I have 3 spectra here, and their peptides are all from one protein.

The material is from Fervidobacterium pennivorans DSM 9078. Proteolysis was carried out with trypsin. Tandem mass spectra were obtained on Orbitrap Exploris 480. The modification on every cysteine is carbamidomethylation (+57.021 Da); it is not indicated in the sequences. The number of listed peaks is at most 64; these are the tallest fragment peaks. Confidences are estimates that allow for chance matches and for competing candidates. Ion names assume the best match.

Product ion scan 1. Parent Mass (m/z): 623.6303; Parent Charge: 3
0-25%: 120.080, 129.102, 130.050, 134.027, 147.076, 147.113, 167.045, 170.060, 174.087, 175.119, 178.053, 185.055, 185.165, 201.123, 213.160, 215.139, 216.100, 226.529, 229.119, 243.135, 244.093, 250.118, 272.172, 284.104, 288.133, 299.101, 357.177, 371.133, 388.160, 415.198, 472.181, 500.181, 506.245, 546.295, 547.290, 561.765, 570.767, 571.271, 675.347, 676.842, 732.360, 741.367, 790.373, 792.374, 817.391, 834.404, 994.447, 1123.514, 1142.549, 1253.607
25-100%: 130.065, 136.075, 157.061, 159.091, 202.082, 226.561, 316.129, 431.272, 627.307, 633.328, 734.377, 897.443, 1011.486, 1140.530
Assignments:
159.091  Imm-W
136.075  Imm-Y
734.377  y6
202.082  b2
431.272  y3
1011.486  y8
1140.530  y9
627.307  y10^2
633.328  y5
316.129  WE internal
897.443  y7
676.842  y11^2
129.102  y1-H2O
185.055  b2-NH3
371.133  b3-NH3
185.165  VL-CO internal
741.367  y12^2
1253.607  y10
213.160  VL internal
201.123  EV-CO internal
229.119  EV internal
571.271  y9^2 13C
506.245  y8^2
243.135  LE internal
732.360  y12-H2O^2
570.767  y9^2
834.404  y13^2
415.198  WEV internal
388.160  b3
215.139  LE-CO internal
500.181  b4-NH3
174.087  a2
1123.514  y9-NH3
561.765  y9-H2O^2
994.447  y8-NH3
546.295  y4
288.133  WE-CO internal
244.093  EN internal
357.177  LEN internal
147.113  y1
Plausible peptides:
* SNWEVLENYTSDQRK, almost certain, 99%

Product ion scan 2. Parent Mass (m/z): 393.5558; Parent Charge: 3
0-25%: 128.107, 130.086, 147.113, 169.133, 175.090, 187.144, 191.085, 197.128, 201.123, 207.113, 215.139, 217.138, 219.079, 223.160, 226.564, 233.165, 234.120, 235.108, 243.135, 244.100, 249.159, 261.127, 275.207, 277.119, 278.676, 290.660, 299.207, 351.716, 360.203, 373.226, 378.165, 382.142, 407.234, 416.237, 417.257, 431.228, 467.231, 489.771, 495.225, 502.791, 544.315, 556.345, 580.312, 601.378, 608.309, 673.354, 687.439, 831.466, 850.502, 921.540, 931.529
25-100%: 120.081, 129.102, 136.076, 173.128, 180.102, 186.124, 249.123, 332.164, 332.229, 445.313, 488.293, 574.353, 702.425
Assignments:
173.128  a2
120.081  Imm-F
129.102  y1-H2O
702.425  y6
488.293  y4
147.113  y1
601.378  y5
201.123  b2
489.771  y8^2
831.466  y7
130.086  y1-NH3
351.716  y6^2
407.234  y7-H2O^2
417.257  y3
378.165  FET internal
673.354  b6-H2O
416.237  y7^2
Plausible peptides:
* SLFETIANRK, almost certain, 99%

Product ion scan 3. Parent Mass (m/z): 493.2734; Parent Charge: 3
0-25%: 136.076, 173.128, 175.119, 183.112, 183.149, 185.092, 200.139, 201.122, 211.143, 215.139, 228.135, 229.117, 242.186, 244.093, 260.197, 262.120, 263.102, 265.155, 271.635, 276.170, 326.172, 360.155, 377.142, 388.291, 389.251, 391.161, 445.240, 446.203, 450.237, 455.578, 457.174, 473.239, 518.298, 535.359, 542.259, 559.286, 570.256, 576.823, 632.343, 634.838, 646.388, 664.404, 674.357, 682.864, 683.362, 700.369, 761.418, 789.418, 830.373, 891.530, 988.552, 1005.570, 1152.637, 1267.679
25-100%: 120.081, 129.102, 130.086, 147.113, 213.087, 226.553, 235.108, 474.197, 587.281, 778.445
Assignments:
129.102  y1-H2O
120.081  Imm-F
213.087  PD internal
474.197  PDFN internal
778.445  y6
147.113  y1
587.281  b5
235.108  DF-CO internal
130.086  y1-NH3
664.404  y5
260.197  y2
535.359  y4
360.155  PDF internal
185.092  PD-CO internal
559.286  a5
183.149  a2
1005.570  y8
761.418  y6-NH3
388.291  y3
276.170  FK internal
891.530  y7
683.362  y11^2 13C
682.864  y11^2
244.093  NE internal
646.388  y5-H2O
263.102  DF internal
1267.679  y10
262.120  FN internal
391.161  NEF internal
1152.637  y9
211.143  b2
674.357  y11-NH3^2
473.239  b4
570.256  b5-NH3
200.139  NI-CO internal
242.186  y2-H2O
576.823  y9^2
988.552  y8-NH3
455.578  y11^3
518.298  EFKI internal
326.172  b3
700.369  b6
445.240  a4
228.135  NI internal
389.251  FKI internal
Plausible peptides:
* LPDFNINEFKIK, almost certain, 99%

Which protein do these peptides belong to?
SagB-type dehydrogenase domain protein (Ferpe_1310, H9UCZ4).

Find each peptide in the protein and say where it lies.
SNWEVLENYTSDQRK (24-38), LPDFNINEFKIK (58-69), SLFETIANRK (70-79).

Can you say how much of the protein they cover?
Out of 260 residues, 37; that is 14%.